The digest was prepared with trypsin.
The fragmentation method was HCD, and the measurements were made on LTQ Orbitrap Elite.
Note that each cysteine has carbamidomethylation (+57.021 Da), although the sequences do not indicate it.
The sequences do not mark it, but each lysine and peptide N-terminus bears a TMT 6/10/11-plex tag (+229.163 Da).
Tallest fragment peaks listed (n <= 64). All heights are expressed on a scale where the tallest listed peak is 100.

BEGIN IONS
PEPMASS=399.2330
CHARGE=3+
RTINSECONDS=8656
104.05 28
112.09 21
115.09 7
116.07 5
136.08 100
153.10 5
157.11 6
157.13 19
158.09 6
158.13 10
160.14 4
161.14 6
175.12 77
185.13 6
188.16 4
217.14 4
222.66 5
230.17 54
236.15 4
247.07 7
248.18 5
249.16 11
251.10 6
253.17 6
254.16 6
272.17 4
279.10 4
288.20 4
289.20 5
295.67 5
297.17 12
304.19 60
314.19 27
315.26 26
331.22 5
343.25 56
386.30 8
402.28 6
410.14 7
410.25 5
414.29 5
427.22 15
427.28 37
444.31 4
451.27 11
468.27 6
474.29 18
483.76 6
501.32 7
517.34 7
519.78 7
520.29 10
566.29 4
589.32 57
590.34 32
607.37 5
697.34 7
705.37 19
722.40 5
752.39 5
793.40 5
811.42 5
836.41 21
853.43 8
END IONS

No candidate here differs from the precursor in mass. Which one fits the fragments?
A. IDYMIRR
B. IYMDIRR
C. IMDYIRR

C - IMDYIRR. The b and y ions that match come to 8 for A, 8 for B and 13 for C.

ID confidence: almost certain, 99%
Peak annotations:
136.08 → imm Y
175.12 → y1
304.19 → y4++
589.32 → b3
343.25 → b1
230.17 → whole tag
427.28 → y3-NH3
590.34 → y4-NH3
104.05 → imm M
314.19 → y2-NH3
315.26 → a1
836.41 → y6-NH3
112.09 → imm R-NH3
705.37 → y5-NH3
474.29 → b2
427.22 → y6++
853.43 → y6
247.07 → int(MD)
410.14 → int(MDY)
251.10 → int(DY-CO)
158.09 → y1-NH3
157.11 → y1-H2O
607.37 → y4
752.39 → b4
222.66 → y3++
331.22 → y2
295.67 → y4-NH3++
722.40 → y5
279.10 → int(DY)
444.31 → y3